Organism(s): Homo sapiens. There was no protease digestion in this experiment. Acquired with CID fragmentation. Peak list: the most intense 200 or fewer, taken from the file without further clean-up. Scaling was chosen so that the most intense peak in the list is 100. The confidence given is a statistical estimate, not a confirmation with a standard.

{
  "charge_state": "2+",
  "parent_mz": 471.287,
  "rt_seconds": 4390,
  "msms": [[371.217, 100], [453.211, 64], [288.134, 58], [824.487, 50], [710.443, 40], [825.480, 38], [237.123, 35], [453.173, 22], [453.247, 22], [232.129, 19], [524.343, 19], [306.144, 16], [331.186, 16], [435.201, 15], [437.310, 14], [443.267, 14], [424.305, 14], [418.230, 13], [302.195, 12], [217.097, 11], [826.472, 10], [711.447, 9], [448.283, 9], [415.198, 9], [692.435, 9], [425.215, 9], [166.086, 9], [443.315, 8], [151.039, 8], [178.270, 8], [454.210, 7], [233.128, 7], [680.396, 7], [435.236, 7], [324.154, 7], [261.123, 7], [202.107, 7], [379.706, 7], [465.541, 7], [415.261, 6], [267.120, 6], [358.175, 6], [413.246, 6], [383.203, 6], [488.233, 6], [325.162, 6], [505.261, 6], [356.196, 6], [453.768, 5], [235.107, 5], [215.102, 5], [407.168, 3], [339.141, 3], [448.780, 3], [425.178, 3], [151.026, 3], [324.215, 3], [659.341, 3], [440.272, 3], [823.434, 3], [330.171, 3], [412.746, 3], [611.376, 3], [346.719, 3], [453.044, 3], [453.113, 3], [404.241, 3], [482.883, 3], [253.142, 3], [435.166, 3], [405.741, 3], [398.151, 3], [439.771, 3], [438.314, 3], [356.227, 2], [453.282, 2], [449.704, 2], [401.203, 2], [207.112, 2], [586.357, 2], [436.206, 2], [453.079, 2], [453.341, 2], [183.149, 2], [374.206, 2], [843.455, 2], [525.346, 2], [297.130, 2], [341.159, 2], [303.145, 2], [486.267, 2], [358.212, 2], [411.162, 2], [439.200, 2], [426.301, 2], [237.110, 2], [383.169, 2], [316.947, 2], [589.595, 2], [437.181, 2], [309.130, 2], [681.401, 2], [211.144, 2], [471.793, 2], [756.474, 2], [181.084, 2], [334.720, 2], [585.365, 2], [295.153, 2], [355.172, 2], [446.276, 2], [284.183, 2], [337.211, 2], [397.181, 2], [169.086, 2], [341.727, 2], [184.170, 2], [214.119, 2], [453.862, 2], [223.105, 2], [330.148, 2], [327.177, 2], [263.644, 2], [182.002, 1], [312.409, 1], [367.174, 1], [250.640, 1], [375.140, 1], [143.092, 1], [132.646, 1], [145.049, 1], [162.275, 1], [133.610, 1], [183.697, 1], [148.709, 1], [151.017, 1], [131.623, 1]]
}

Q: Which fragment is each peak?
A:
| m/z | ion |
|---|---|
| 232.129 | y2 |
| 418.230 | y4 |
| 505.261 | y5 |
| 211.144 | b2 |
| 437.310 | b4 |
| 524.343 | b5 |
| 611.376 | b6 |
| 710.443 | b7 |
| 824.487 | b8 |
| 214.119 | y2-H2O |
| 215.102 | y2-NH3 |
| 401.203 | y4-NH3 |
| 488.233 | y5-NH3 |
| 692.435 | b7-H2O |
| 183.149 | a2 |
| 438.314 | b4 isotope |
| 525.346 | b5 isotope |
| 711.447 | b7 isotope |

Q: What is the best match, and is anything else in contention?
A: IPLLSSVNV
Assignment confidence: 99%
Close rivals: none found

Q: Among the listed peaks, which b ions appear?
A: b2, b4, b5, b6, b7 and b8.